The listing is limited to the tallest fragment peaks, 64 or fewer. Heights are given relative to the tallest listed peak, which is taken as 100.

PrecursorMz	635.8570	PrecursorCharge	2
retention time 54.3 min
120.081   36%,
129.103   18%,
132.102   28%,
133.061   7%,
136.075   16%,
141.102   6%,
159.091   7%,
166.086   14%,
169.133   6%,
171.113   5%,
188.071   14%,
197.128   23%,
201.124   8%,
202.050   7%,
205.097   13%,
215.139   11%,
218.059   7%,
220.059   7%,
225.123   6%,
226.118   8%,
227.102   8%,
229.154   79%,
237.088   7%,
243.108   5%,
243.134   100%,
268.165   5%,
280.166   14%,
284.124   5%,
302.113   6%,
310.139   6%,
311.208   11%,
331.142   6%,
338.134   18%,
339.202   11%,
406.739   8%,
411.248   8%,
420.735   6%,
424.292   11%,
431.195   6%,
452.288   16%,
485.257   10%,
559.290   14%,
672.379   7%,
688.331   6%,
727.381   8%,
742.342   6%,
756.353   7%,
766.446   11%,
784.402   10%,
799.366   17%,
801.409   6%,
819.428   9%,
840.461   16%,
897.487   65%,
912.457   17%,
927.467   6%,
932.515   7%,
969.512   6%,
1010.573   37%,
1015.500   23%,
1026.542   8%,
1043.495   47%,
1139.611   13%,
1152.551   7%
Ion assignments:
y1+ +L 132.102
y7+ 819.428
y8+ +L 932.515
b2+ +LG 171.113
b3+ +P 268.165
b4+ +A 339.202
b5+ +L 452.288
b8+ +KDA 766.446
b9+ +M 897.487
b10+ +L 1010.573
b11+ +E 1139.611
y2-H2O+ 243.134
y7-H2O+ 801.409
a4+ 311.208
a5+ 424.292
internal-GPA 226.118
internal-DAML 431.195
Ranking:
1. LGPALKDAMLEL [99%]
Modified residues: none | Chemical formula: C57H99N13O17S | Error: -0.6 ppm | Explained intensity: 37% | Protein's organism: Homo sapiens

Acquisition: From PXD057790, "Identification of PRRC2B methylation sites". Sample organism: Homo sapiens. Anti-HA immunoprecipitation from HEK 293T cells; S-trap digestion with chymotrypsin, reduction and alkylation, Oasis HLB cleanup; nanoAcquity nanoLC on Q Exactive Plus, DDA Top10; Proteome Discoverer search for arginine methylation. The sample: strain: HEK 293T; extract: chymotrypsin digest. Digestion was done with chymotrypsin. Fragmentation type: HCD.